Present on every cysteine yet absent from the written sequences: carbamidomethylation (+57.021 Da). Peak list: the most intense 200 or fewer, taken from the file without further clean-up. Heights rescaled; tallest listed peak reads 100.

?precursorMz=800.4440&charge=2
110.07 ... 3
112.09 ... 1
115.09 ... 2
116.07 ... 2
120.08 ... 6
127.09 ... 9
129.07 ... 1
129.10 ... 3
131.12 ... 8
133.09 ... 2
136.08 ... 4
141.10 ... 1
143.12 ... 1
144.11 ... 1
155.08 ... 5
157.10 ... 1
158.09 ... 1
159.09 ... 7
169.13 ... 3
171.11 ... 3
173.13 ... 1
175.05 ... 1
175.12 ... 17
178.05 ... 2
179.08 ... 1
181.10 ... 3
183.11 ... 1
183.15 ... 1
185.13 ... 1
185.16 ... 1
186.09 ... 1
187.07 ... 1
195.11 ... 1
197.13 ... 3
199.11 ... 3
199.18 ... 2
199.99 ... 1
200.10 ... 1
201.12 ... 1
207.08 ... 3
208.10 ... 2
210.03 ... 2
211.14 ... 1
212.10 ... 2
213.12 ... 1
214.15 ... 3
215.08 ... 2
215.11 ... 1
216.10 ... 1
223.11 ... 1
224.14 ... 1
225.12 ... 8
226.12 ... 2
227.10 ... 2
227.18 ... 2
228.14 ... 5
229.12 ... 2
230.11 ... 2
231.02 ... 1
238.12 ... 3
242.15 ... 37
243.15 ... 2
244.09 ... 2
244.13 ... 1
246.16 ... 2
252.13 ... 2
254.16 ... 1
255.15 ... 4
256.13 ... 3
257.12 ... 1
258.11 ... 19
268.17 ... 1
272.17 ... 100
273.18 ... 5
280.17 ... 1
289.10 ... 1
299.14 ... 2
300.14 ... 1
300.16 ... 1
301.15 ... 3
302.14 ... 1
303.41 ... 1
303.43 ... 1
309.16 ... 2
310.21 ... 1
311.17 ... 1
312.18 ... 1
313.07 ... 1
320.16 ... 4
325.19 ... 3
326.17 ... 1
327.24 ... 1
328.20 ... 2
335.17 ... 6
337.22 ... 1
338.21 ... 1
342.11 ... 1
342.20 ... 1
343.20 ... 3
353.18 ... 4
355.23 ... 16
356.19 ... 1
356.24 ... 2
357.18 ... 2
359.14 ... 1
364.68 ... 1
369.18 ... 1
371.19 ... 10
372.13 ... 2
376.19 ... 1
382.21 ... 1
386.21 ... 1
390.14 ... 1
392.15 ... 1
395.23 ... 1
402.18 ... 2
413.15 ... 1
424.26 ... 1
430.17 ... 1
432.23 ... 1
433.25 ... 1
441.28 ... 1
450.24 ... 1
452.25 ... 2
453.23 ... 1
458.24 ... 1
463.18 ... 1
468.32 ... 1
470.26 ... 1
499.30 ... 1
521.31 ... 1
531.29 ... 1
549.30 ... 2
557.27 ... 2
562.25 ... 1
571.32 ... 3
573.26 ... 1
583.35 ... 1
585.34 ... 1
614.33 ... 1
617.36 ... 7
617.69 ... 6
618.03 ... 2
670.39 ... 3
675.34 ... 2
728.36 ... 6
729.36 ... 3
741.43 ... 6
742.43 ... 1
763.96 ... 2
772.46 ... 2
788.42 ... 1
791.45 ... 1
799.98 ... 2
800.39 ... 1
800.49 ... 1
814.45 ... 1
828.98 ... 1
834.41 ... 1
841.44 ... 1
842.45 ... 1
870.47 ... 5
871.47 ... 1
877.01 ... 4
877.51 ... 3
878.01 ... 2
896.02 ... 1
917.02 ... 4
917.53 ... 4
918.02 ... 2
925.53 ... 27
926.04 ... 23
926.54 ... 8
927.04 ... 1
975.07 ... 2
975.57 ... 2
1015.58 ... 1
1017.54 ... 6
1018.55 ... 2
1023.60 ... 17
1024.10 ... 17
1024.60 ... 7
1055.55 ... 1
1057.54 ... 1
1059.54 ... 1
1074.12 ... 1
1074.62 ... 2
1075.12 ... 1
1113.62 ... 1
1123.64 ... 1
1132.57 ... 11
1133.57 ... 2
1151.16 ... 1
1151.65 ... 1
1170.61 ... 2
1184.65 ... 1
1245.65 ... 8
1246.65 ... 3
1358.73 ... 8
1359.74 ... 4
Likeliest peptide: IQLLDFEAVLADPR
How sure: 0.99
Molecular formula: C73H118N18O22
Calculated monoisotopic mass: 1598.8668 Da
Precursor mass error: +4.1 ppm
Explained intensity: 43%
Bonds covered: 11 of 13
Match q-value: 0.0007
Protein: SGNH hydrolase-type esterase domain-containing protein (NITINOP_2428, A0A0S4KVZ5)
Position in protein: 159-172
Peak identities: 272.17 (y2); 242.15 (b2); 175.12 (y1); 355.23 (b3); 1132.57 (y10); 1358.73 (y12); 225.12 (b2-NH3); 1245.65 (y11); 1017.54 (y9); 741.43 (y7); 120.08 (immonium F); 870.47 (y8); 273.18 (y2 isotope); 255.15 (y2-NH3); 1359.74 (y12 isotope); 171.11 (internal-AV); 571.32 (y5); 214.15 (a2); 1246.65 (y11 isotope); 670.39 (y6); 1018.55 (y9 isotope); 227.18 (internal-LL); 229.12 (internal-LD); 1133.57 (y10 isotope); 199.18 (internal-LL-CO); 243.15 (b2 isotope); 356.24 (b3 isotope); 463.18 (internal-DFEA); 254.16 (y2-H2O); 841.44 (b7-H2O); 158.09 (y1-NH3); 201.12 (internal-LD-CO); 342.20 (internal-LLD); 842.45 (b7-H2O isotope); 470.26 (internal-QLLD); 338.21 (b3-NH3); 458.24 (y4); 871.47 (y8 isotope); 614.33 (y11-H2O²⁺); 187.07 (internal-AD); 583.35 (b5); 392.15 (internal-DFE); 185.13 (internal-LA); 112.09 (immonium R-NH3); 468.32 (b4); 376.19 (internal-LDF); 224.14 (b2-H2O); 742.43 (y7 isotope); 143.12 (internal-AV-CO); 337.22 (b3-H2O); 327.24 (a3); 300.16 (internal-EAV)

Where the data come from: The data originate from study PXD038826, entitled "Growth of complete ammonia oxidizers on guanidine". The origin of the sample is Candidatus Nitrospira inopinata. Digestion protease: trypsin. Instrument = Q Exactive HF; fragmentation = HCD.